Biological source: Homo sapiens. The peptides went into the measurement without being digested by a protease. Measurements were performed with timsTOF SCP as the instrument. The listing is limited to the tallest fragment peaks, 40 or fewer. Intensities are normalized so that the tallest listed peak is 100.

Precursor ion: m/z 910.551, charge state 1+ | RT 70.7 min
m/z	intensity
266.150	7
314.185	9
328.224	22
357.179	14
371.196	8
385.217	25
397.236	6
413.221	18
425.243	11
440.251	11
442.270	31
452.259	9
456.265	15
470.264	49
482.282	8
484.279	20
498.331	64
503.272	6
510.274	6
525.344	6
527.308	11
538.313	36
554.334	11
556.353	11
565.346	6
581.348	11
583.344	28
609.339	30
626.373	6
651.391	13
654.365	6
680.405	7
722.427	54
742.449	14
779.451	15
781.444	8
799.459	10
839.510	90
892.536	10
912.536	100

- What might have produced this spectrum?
  APPFPVLGL [99%]

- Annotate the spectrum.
  266.150 is b3, 413.221 is b4, 482.282 is a5, 498.331 is y5, 510.274 is b5, 538.313 is internal-PPFPV, 554.334 is internal-PFPVL, 581.348 is a6, 609.339 is b6, 651.391 is internal-PPFPVL, 722.427 is b7, 742.449 is y7, 779.451 is b8, 839.510 is y8, 892.536 is p-H2O